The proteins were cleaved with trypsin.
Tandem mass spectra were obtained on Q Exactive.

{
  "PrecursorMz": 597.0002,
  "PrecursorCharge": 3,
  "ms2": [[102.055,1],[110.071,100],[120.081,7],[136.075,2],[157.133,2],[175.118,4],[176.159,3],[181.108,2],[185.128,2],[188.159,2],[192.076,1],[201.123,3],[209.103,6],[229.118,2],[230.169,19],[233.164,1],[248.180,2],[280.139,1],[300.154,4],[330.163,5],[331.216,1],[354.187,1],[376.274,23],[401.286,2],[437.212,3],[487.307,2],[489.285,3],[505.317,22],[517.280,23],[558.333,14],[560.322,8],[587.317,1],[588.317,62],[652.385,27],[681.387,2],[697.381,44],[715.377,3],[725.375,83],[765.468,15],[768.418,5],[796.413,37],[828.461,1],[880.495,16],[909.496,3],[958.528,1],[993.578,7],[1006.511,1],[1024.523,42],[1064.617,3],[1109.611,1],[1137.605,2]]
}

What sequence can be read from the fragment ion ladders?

Precursor m/z = 597.0002, charge = 3+, neutral mass = 1787.979 Da.

From the C-terminus, the y series, with water plus one proton (19.018) as its origin:
y1 376.274: +357.256 = K(+229.16)
y2 505.317: +129.043 = E
y3 652.385: +147.068 = F
y4 765.468: +113.083 = L/I
y5 880.495: +115.027 = D
y6 993.578: +113.083 = L/I
y7 1064.617: +71.039 = A
Interval from the last y ion to the full peptide (MH+): 724.37 = unidentified residues

Reading from the N-terminal end, the b series starts at a proton (1.007):
b1 331.216: +330.209 = T with the terminal +229.16
b 517.280: +186.064 = maybe W, or A + D, or E + G; order not shown
b 588.317: +71.037 = A
b 725.375: +137.058 = H
b 796.413: +71.038 = A
b 909.496: +113.083 = L/I
b 1024.523: +115.027 = D
b 1137.605: +113.082 = L/I
Remainder from the last b ion to MH+ minus water: 633.37 = unidentified residues

The steps fix [+229.1629]-T[186.064]AHALDLFEK[+229.1629], where a mass stands for residues that they leave open. Leu and Ile weigh the same, so both are written L.

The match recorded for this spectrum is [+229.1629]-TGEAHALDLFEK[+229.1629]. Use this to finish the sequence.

The gap of 186.064 is GE, calculated 186.064.
Its calculated mass is 1787.982 Da, and the precursor gives 1787.979.

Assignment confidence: 0.99
Fragment matches: 102.055 = immonium E | 110.071 = immonium H | 120.081 = immonium F | 157.133 = int. AL-CO | 181.108 = int. AH-CO | 185.128 = int. AL | 201.123 = int. LD-CO | 209.103 = int. AH | 229.118 = int. LD | 230.169 = whole tag | 280.139 = int. AHA | 300.154 = int. ALD | 331.216 = b1 | 354.187 = b5-H2O(2+) | 376.274 = y1 | 437.212 = int. HALD | 487.307 = y2-H2O | 489.285 = a3 | 505.317 = y2 | 517.280 = b3 | 560.322 = a4 | 588.317 = b4 | 652.385 = y3 | 697.381 = a5 | 725.375 = b5 | 765.468 = y4 | 768.418 = a6 | 796.413 = b6 | 880.495 = y5 | 909.496 = b7 | 993.578 = y6 | 1006.511 = b8-H2O | 1024.523 = b8 | 1064.617 = y7 | 1109.611 = a9 | 1137.605 = b9